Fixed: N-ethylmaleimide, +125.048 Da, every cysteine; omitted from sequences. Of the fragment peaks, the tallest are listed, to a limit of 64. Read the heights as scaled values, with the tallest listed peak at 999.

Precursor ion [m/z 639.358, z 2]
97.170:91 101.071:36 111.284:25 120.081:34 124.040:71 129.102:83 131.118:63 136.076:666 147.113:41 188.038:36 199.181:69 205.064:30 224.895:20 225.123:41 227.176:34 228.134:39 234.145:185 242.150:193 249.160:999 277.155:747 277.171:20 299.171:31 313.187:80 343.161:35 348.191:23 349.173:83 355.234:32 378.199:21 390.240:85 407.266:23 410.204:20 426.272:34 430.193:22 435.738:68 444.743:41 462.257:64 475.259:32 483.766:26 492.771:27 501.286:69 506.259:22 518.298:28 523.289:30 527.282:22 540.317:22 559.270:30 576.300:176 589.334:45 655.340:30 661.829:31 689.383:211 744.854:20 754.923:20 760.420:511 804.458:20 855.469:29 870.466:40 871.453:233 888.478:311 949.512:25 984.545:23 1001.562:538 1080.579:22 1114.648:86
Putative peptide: YLLQAINLDSK (confidence 0.99)
Mods: none; Matched intensity: 87%; Bonds covered: 10 of 10; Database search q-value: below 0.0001; Measured neutral mass: 1276.701 Da; Residues whose order the peaks leave open: none
Interpreted peaks: {"147.113": "y1 +K", "234.145": "y2 +S", "349.173": "y3 +D", "462.257": "y4 +L", "576.300": "y5 +N", "689.383": "y6 +I", "760.420": "y7 +A", "888.478": "y8 +Q", "444.743": "y8^2", "1001.562": "y9 +L", "501.286": "y9^2", "1114.648": "y10 +L", "277.155": "b2 +YL", "390.240": "b3 +L", "518.298": "b4 +Q", "589.334": "b5 +A", "129.102": "y1-H2O", "559.270": "y5-NH3", "870.466": "y8-H2O", "871.453": "y8-NH3", "435.738": "y8-H2O^2", "984.545": "y9-NH3", "492.771": "y9-NH3^2", "249.160": "a2", "199.181": "internal LL-CO", "227.176": "internal LL", "228.134": "internal IN", "242.150": "internal LQ", "299.171": "internal AIN", "313.187": "internal LQA", "343.161": "internal NLD", "355.234": "internal LLQ", "426.272": "internal LLQA", "430.193": "internal NLDS", "101.071": "imm Q", "136.076": "imm Y"}

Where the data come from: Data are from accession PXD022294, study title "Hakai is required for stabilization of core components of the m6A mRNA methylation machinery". Sample from Drosophila melanogaster. Experimental condition: strain: S2R+; material: cells; genotype: control knockdown (lacZ dsRNA). Enzyme used for proteolysis: trypsin. Fragmentation was carried out by HCD, with Q Exactive Plus as the instrument.